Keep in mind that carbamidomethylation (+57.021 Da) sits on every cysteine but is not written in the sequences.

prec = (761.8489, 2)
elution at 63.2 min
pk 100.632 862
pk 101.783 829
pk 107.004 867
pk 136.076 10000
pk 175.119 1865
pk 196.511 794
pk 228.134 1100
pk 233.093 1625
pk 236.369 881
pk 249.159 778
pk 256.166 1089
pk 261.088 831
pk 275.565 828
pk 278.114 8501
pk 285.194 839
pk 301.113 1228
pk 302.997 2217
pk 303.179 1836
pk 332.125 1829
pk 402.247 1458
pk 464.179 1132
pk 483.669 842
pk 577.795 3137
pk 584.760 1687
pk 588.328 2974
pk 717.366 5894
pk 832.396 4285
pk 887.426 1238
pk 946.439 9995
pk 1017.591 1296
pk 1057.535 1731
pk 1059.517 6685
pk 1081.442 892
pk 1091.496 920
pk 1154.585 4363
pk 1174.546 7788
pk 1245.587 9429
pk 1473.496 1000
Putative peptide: YNADLNDEWVQR
Match probability: 99%
Error: -1.0 ppm; Cleavages seen: 10 of 11; Neutral mass: 1521.683 Da
Fragment annotation: 175.119 y1+ +R; 303.179 y2+ +Q; 402.247 y3+ +V; 588.328 y4+ +W; 717.366 y5+ +E; 832.396 y6+ +D; 946.439 y7+ +N; 1059.517 y8+ +L; 1174.546 y9+ +D; 1245.587 y10+ +A; 278.114 b2+ +YN; 464.179 b4+ +AD; 261.088 b2-NH3+; 332.125 b3-NH3+; 228.134 int(LN); 301.113 int(NAD); 136.076 imm(Y)

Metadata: This one is from Homo sapiens. Ion dissociation was performed by HCD.